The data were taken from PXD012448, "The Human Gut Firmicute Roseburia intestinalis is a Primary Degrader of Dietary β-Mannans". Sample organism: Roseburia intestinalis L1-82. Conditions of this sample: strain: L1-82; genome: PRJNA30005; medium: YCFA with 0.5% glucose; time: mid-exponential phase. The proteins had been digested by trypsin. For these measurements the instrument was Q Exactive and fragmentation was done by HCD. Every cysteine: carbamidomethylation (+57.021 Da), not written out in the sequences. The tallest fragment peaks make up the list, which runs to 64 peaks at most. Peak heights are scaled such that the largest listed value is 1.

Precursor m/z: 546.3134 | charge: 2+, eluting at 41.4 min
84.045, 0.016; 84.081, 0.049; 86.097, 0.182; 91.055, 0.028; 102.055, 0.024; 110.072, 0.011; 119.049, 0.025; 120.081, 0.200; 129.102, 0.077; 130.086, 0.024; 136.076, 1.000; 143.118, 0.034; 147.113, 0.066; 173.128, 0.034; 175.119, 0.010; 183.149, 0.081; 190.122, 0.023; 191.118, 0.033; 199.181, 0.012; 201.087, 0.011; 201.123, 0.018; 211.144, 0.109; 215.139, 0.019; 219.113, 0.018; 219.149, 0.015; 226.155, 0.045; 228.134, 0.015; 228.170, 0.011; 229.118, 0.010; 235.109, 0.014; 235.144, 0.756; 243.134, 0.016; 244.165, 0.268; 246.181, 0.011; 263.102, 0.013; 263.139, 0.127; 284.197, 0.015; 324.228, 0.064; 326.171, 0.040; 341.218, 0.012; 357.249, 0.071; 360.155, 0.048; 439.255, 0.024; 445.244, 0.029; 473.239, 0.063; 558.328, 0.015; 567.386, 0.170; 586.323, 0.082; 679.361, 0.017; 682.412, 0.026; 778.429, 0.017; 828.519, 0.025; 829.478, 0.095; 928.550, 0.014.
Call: YVFDPILPK
Confidence: 0.99
Mods: none
Formula: C55H82N10O13
Monoisotopic mass: 1090.6063 Da
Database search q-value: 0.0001
Species: Roseburia intestinalis
Order not fixed by the main ion series: P5-I6
Peak annotations:
imm. K-NH3	84.081
imm. L/I	86.097
imm. F	120.081
y1-H2O+	129.102
y1-NH3+	130.086
imm. Y	136.076
y1+	147.113
int. PI-CO	183.149
int. PI	211.144
y2-H2O+	226.155
int. FD-CO	235.109
a2+	235.144
y2+	244.165
int. FD	263.102
b2+	263.139
y5++	284.197
int. PIL	324.228
int. DPI	326.171
y3+	357.249
int. FDP	360.155
int. DPIL	439.255
int. FDPI	473.239
y5+	567.386
y6+	682.412
y7+	829.478
y8+	928.550